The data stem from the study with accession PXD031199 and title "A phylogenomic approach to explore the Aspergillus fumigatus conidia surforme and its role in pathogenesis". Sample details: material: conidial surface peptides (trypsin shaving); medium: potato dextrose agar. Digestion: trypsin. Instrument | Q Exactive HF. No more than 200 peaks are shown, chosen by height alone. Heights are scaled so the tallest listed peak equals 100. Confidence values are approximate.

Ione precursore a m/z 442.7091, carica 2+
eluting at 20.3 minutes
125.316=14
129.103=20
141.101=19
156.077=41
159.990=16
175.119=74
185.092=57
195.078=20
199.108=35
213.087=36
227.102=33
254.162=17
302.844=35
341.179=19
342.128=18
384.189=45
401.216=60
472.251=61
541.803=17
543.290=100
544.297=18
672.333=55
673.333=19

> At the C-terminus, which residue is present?
R, arginine.

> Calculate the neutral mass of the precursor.
883.404 Da, calculated as (m/z − 1.00728) × 2.

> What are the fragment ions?
175.119  y(1)+
185.092  a(2)+
195.078  b(2)-H2O+
199.108  int(PE-CO)
213.087  b(2)+
227.102  int(PE)
342.128  b(3)+
384.189  y(3)-NH3+
401.216  y(3)+
472.251  y(4)+
543.290  y(5)+
544.297  y(5)+ 13C
672.333  y(6)+
673.333  y(6)+ 13C

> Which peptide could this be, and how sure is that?
1. DPEAAPER - firm, 99%